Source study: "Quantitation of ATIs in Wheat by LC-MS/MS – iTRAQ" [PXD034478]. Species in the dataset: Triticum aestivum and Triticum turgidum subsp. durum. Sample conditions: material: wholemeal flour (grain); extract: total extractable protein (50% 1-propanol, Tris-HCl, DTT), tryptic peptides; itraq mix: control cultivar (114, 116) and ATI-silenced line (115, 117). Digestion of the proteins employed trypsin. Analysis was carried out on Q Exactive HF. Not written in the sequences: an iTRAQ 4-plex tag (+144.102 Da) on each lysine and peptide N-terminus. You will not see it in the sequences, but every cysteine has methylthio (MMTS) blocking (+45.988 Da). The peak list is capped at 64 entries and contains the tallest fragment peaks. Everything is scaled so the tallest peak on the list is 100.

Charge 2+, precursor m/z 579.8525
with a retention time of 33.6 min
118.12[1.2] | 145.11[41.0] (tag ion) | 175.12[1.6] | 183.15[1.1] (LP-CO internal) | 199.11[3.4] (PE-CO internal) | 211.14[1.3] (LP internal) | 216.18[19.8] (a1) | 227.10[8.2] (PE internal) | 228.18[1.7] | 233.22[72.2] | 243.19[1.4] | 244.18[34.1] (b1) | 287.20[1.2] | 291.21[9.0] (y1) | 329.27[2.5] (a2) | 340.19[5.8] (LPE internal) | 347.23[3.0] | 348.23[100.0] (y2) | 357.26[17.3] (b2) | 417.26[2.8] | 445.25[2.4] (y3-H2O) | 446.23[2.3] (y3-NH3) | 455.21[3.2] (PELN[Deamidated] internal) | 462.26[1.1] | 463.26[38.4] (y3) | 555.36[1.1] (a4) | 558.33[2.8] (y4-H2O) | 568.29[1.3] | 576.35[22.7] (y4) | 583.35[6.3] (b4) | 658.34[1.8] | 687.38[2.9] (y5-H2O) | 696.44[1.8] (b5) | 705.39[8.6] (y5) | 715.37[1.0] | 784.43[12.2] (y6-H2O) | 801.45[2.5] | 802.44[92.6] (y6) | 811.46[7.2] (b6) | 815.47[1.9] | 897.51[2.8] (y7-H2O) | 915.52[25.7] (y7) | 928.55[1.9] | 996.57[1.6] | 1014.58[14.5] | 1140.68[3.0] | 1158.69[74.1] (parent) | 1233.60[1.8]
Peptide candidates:
1) VLPELN[Deamidated]GK (prob. 99%)
Modifications: deamidation on N6
Elemental formula: C47[13C]6H91N11[15N]2O15
Monoisotopic mass: 1157.6900 Da
Intensity explained: 82%
Bonds covered: 7 of 7
Precursor neutral mass: 1157.690 Da
Stretches of unproven order: none